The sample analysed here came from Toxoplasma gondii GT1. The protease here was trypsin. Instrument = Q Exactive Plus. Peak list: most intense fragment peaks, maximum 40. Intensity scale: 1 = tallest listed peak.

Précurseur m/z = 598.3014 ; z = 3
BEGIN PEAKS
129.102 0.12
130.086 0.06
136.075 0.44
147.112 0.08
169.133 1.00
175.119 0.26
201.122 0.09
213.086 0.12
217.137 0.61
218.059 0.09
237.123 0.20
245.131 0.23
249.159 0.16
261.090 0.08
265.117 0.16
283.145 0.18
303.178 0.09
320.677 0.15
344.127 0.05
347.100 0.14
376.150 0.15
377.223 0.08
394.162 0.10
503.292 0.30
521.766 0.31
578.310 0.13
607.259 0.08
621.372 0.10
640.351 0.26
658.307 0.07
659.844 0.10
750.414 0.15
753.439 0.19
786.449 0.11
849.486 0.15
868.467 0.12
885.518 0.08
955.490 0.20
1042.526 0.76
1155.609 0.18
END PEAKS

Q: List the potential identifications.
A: LMETYISSDIHSIQR
P(correct): 0.99
Lower-ranked matches: none

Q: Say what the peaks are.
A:
136.075  imm Y
175.119  y1
201.122  int. IS
217.137  a2
237.123  int. TY-CO
245.131  b2
261.090  int. ME
265.117  int. TY
303.178  y2
320.677  y5++
376.150  int. ETY-H2O
377.223  y6++
394.162  int. ETY
503.292  y4
521.766  y9++
578.310  y10++
640.351  y5
659.844  y11++
753.439  y6
868.467  y7
955.490  y8
1042.526  y9
1155.609  y10

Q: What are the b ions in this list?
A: b2.

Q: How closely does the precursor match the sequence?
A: The expected m/z is 598.3015, making the error -0.1 ppm.